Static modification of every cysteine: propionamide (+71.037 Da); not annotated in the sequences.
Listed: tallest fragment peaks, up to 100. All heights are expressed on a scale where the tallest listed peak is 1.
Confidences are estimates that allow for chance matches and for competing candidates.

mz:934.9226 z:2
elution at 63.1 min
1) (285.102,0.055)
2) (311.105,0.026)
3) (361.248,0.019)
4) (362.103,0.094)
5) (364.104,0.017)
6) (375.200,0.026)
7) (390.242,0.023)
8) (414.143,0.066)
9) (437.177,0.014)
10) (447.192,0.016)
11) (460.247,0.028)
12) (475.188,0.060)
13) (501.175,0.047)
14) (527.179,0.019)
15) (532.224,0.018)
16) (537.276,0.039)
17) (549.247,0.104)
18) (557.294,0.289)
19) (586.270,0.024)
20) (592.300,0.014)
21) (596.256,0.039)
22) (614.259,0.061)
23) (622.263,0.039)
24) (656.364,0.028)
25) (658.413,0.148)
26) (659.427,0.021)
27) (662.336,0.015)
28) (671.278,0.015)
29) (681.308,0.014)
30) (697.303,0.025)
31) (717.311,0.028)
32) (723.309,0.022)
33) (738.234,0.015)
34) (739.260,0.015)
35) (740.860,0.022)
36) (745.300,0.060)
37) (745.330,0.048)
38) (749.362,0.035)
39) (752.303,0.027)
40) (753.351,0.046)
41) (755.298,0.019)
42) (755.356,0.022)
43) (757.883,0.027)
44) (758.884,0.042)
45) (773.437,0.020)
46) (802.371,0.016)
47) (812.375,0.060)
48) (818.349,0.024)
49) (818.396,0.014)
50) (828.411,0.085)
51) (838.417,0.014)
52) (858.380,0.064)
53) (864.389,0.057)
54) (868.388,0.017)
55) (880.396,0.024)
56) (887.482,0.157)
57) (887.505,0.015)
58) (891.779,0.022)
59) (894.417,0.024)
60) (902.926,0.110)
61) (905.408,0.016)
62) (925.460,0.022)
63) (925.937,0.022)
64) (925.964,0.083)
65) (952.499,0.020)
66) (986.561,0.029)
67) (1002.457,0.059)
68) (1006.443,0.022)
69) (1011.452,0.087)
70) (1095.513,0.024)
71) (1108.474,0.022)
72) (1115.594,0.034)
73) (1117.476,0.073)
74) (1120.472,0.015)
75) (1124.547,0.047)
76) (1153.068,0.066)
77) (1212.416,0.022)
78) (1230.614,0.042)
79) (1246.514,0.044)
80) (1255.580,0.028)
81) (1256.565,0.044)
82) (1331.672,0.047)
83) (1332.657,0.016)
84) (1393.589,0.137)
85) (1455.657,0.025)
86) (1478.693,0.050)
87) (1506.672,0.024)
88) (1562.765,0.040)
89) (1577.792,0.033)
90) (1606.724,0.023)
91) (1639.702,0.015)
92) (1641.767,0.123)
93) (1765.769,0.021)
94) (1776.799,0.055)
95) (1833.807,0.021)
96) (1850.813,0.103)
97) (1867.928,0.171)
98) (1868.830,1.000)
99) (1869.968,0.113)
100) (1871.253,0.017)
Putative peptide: M[+15.9949]HESLMLFDSICNNK
ID confidence: very high
Alternative assignments: none
Molecular formula: C78H125N21O26S3
Calculated monoisotopic mass: 1867.8267 Da
Matched intensity: 37%
Bonds covered: 11 of 14
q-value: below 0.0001
Protein match: Guanine nucleotide-binding protein G(o) subunit alpha (GNAO1, P09471)
Position in protein: 244-258
Taxon: Homo sapiens
Explained peaks: [(1868.830, "precursor"), (902.926, "precursor-CH4SO^2"), (549.247, "y_4"), (1011.452, "y_8"), (414.143, "b_3"), (858.380, "b_7"), (614.259, "b_5"), (745.300, "b_6"), (864.389, "y_7"), (285.102, "b_2"), (1124.547, "y_9"), (501.175, "b_4"), (596.256, "b_5-H2O"), (749.362, "y_6"), (1255.580, "y_10"), (717.311, "a_6"), (375.200, "y_3"), (532.224, "y_4-NH3"), (1120.472, "b_9"), (662.336, "y_5"), (437.177, "b_4-CH4SO")]
Likely interfering peptide: DDMIFEDCGDVPSEPK, charge 2, m/z 934.39; its peaks: b_3 362.103, b_4 475.188, y_5 557.294, y_6 656.364, y_8 828.411, y_9 1002.457, y_10 1117.476, b_10 1212.416, y_12 1393.589, y_13 1506.672

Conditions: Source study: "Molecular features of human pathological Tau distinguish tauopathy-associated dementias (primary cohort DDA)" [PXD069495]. The sample derives from Homo sapiens. Recorded for this sample: material: cerebral cortex; clinical group: chronic traumatic encephalopathy; extract: sarkosyl-insoluble fraction. Proteolysis: trypsin. Tandem mass spectra were obtained on timsTOF Pro.